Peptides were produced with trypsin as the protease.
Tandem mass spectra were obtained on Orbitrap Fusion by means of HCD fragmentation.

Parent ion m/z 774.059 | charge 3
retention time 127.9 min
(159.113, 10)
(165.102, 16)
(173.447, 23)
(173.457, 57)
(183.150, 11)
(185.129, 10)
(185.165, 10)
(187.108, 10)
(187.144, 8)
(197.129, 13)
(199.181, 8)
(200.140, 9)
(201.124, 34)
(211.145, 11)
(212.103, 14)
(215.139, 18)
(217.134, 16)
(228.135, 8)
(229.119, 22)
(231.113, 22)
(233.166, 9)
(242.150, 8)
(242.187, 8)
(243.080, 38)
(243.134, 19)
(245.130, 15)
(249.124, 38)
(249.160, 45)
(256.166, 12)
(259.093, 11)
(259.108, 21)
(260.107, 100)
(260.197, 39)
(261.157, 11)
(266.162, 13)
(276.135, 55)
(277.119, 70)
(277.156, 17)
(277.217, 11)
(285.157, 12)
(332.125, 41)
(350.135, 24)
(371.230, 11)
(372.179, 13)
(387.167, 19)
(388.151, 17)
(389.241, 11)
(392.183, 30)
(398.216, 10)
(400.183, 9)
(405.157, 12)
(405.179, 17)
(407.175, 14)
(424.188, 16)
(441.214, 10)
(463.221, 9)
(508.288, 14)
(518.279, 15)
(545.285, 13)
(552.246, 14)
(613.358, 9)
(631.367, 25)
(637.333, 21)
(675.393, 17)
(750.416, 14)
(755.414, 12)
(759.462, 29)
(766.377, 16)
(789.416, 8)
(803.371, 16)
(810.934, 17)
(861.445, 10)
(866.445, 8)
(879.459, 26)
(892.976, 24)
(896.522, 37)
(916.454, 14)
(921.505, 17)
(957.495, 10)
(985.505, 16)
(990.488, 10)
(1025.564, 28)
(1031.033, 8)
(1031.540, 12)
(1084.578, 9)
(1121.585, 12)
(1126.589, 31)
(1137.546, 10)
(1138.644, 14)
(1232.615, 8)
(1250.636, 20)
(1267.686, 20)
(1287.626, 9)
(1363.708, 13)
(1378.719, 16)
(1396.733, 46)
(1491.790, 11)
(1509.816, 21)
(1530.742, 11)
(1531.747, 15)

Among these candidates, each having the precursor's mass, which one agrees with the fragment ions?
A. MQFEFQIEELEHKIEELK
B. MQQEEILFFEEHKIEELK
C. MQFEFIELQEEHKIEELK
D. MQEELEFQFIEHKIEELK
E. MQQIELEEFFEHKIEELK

Answer: A
The matched b and y ions number 17 for A, 9 for B, 12 for C, 10 for D and 9 for E.

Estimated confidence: 0.99
Peak labels:
y2 +LK	260.20
y3 +E	389.24
y4 +E	518.28
y5 +I	631.37
y6 +K	759.46
y7 +H	896.52
y8 +E	1025.56
y9 +L	1138.64
y10 +E	1267.69
y11 +E	1396.73
y12 +I	1509.82
y12^2+	755.41
y14^2+ +FQ	892.98
y15^2+ +E	957.50
y16^2+ +F	1031.03
b2 +MQ	260.11
b3 +F	407.18
y2-H2O	242.19
y3-H2O	371.23
y5-H2O	613.36
y11-H2O	1378.72
y13-NH3^2+	810.93
b2-NH3	243.08
internal-IEE	372.18
internal-QFE-H2O	387.17
internal-QFE	405.18
internal-FEF	424.19
internal-LEHK	508.29
internal-QFEF	552.25
y16^2+ isotope	1031.54
Likely co-fragmented peptide: YLDIGNLPFC[+57.0215]PLIEEFHNK [z=3] - y2 261.16, b2 277.16, b3 392.18, y3 398.22, y4 545.29, b7 789.42, y6 803.37, y7 916.45, y9 1126.59, y12 1530.74